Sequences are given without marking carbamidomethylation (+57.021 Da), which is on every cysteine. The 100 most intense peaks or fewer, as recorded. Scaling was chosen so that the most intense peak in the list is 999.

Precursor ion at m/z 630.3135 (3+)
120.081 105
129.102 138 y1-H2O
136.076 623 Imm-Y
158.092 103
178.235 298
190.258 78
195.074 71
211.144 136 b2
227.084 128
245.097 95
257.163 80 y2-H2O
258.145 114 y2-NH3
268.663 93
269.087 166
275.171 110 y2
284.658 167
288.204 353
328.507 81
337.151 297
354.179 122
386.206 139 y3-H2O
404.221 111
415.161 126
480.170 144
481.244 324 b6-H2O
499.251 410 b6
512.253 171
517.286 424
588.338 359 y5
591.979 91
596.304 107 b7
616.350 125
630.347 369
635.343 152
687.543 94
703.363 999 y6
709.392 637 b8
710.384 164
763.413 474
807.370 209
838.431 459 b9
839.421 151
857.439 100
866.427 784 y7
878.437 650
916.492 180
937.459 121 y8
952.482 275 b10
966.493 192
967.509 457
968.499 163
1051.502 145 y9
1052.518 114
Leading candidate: LPGGSSPLENAYDAIEQK
Confidence in the match: high, 95%
Formula: C82H129N21O30
Calculated monoisotopic mass: 1887.9214 Da
Precursor mass error: -1.5 ppm
Explained intensity: 47%
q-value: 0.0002
Protein: Dynein heavy chain, cytoplasmic (LOC113503403, A0A7E5WLB6)
Residues: 1019-1036

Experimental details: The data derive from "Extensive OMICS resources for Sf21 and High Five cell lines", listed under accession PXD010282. The study covers Spodoptera frugiperda and Trichoplusia ni. Recorded for this sample: strain: High Five; material: cells; extract: tryptic peptides, high pH reversed-phase prefractionated; method: MaxQuant Andromeda peak list, HCD FTMS. The proteins were cleaved with trypsin. Where isotope peaks gave a fragment's charge, it was converted to its singly charged m/z.